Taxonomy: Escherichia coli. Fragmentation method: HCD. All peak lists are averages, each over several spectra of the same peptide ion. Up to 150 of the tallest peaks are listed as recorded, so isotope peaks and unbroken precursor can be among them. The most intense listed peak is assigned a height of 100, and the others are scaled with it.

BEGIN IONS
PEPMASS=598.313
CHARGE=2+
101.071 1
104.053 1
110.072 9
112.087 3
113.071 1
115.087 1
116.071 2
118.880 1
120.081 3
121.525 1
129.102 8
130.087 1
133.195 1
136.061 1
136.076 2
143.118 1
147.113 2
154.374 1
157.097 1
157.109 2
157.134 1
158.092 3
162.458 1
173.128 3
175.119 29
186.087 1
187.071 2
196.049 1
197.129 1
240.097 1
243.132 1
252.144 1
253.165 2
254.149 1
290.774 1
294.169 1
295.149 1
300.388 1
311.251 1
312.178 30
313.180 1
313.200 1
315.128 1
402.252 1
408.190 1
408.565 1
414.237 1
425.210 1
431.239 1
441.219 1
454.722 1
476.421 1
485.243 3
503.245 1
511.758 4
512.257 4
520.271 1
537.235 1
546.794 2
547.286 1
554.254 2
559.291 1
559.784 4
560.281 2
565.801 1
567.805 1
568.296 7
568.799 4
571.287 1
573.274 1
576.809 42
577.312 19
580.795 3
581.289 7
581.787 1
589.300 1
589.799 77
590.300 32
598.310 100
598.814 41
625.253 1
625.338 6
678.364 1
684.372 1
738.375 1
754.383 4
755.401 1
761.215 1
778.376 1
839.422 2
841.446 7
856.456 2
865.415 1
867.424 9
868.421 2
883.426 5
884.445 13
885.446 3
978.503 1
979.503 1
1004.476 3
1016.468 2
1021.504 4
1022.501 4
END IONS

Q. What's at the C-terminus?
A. That is arginine (R).

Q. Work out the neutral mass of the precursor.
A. Multiplying (m/z − 1.00728) by 2 gives a neutral mass of 1194.611 Da.

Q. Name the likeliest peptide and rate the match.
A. LR[Carbamyl]EELAEHR [secure]

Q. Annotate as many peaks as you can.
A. 110.072 Imm-H; 112.087 Imm-R-NH3; 157.109 y1-H2O; 158.092 y1-NH3; 175.119 y1; 243.132 int(EL); 294.169 y2-H2O; 295.149 y2-NH3; 312.178 y2; 313.180 y2 isotope; 313.200 b2; 425.210 b3-NH3; 441.219 y3; 512.257 y4; 554.254 b4-NH3; 571.287 b4; 589.300 p-H2O^2; 589.799 p-NH3^2; 590.300 p-NH3^2 isotope; 598.310 p^2; 598.814 p^2 isotope; 625.338 y5; 684.372 b5; 738.375 b6-NH3; 754.383 y6; 755.401 b6; 856.456 a7; 865.415 y7-H2O; 867.424 b7-NH3; 868.421 b7-NH3 isotope; 883.426 y7; 884.445 b7; 885.446 b7 isotope; 1004.476 b8-NH3; 1021.504 b8; 1022.501 b8 isotope

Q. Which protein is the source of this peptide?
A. PFL-like enzyme TdcE (tdcE, P42632), residues 224 to 232.

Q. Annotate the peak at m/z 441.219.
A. Peak m/z 441.219 -> y3: the last 3 residues (EHR), charge 1+.